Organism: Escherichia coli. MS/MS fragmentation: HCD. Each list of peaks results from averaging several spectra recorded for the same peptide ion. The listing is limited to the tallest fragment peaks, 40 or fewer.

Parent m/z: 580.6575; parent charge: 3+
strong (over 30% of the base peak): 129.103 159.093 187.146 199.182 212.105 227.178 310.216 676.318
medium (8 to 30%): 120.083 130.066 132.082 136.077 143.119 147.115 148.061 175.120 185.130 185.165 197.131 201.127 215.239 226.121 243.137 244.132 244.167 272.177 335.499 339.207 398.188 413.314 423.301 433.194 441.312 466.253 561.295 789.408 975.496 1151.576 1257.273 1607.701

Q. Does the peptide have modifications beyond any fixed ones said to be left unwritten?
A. None.

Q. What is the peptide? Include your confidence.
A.
- LITLLPNWIDKLGDE (near certain, 99%)

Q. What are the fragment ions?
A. y(1) at 148.061, immonium W at 159.093, a(2) at 199.182, int PN at 212.105, b(2) at 227.178, int DK at 244.132, b(3)-H2O at 310.216, int PNW at 398.188, a(4) at 413.314, b(4)-H2O at 423.301, y(4) at 433.194, b(4) at 441.312, y(5) at 561.295, y(6) at 676.318, y(7) at 789.408, y(8) at 975.496

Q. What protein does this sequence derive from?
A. Uncharacterized protein YffS (yffS, P76550), residues 255 to 269.

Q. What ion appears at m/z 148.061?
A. mz=148.061; ion=y(1); description=the last residue (E), charge 1+